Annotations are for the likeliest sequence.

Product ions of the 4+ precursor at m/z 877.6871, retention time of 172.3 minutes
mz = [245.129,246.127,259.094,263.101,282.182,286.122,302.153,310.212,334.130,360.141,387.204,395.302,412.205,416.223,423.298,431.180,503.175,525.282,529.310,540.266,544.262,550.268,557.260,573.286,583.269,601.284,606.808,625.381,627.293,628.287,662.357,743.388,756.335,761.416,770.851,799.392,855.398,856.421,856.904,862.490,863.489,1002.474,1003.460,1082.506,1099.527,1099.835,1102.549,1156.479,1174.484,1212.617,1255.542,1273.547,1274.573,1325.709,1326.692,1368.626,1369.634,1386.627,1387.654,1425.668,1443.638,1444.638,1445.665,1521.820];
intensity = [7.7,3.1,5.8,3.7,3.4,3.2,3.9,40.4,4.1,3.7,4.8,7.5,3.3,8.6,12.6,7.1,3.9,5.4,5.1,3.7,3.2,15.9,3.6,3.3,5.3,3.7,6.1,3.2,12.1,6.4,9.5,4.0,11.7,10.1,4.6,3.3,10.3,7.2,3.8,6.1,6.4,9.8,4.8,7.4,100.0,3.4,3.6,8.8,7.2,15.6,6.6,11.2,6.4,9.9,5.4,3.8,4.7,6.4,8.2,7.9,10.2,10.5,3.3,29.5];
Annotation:
  540.266 y5
  627.293 y6 +S
  756.335 y7 +E
  855.398 y8 +V
  1002.474 y9 +F
  1099.527 y10 +P
  550.268 y10++
  1212.617 y11 +L
  606.808 y11++
  1325.709 y12 +L
  1521.820 y14 +PV
  761.416 y14++
  259.094 b2 +EE
  1174.484 b10
  1273.547 b11 +V
  1386.627 b12 +L
  1443.638 b13 +G
  770.851 b14++ +P
  1082.506 y10-NH3
  503.175 b4-H2O
  1156.479 b10-H2O
  1255.542 b11-H2O
  628.287 b11-H2O++
  1368.626 b12-H2O
  1369.634 b12-NH3
  1425.668 b13-H2O
  245.129 int PF
  263.101 int FD
  282.182 int ALP
  286.122 int GPM
  310.212 int LPV
  360.141 int PMM
  423.298 int LPVL
  431.180 int PMMA
  544.262 int PMMAL
  1444.638 b13 isotope
Candidate sequences:
1. EEFDAVMHTNVLGPMMALPVLLPFVESGNHGR	highly likely
Modified residues: none; Error: +1.3 ppm; Source protein: Short-chain dehydrogenase/reductase SDR (Rmet_0107, Q1LS83); Position in protein: 94-125; Protein's organism: Cupriavidus metallidurans; Neutral mass: 3506.719 Da
Likely co-fragmented peptide: AVMLAANAIVAGEAEIVVAGGMENMSAAPHVLPGSR/4 at m/z 876.70, with b3 302.153, y4 416.223, y5 529.310, y8 862.490

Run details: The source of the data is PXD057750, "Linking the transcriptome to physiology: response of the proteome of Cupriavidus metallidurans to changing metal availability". The sample was obtained from Cupriavidus metallidurans CH34. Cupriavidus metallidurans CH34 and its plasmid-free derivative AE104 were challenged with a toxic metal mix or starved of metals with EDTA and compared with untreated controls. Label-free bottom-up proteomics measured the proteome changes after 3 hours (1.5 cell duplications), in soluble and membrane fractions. Sample conditions: medium: Tris-buffered mineral salt medium with sodium gluconate. The digestion used trypsin. Mass spectrometer Orbitrap Exploris 480, fragmentation HCD.